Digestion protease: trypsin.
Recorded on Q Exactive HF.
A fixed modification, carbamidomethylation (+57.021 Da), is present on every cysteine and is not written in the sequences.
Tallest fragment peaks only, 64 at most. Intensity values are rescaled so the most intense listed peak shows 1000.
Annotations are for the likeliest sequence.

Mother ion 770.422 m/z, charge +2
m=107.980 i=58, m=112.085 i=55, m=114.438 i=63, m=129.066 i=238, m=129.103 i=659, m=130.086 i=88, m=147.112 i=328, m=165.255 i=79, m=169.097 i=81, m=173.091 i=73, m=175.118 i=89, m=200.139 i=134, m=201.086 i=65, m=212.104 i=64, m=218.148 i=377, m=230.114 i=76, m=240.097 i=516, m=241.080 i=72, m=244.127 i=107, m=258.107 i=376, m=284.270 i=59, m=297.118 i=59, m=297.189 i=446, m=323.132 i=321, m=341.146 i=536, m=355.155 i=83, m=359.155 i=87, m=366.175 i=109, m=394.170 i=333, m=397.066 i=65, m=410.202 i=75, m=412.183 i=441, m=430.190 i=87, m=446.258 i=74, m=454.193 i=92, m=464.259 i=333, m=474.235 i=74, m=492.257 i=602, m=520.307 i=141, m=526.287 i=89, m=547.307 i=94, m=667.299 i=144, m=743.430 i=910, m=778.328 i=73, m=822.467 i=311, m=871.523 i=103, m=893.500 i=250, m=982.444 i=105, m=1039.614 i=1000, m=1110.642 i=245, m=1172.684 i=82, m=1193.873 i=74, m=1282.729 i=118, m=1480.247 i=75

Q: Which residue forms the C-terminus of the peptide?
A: Lysine [K].

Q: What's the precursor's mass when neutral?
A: 1538.829 Da, from (m/z − 1.00728) × 2.

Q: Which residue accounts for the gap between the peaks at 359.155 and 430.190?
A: gap=71.035; residue=alanine (A); residue mass=71.037

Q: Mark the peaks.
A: y1-H2O at 129.103; y1-NH3 at 130.086; y1 at 147.112; int(AP) at 169.097; int(TA) at 173.091; y2-H2O at 200.139; int(EA) at 201.086; y2 at 218.148; a2 at 230.114; b2-H2O at 240.097; b2-NH3 at 241.080; int(TAA) at 244.127; b2 at 258.107; int(PAK) at 297.189; b3-H2O at 341.146; b3 at 359.155; b4-H2O at 412.183; b4 at 430.190; y4 at 446.258; y10++ at 520.307; int(PVTVE) at 526.287; y5 at 547.307; y7 at 743.430; y8 at 871.523; y10 at 1039.614; y11 at 1110.642; y13 at 1282.729

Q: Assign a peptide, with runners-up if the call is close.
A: EQTAAPAKPVTVEAK (confidence 0.99)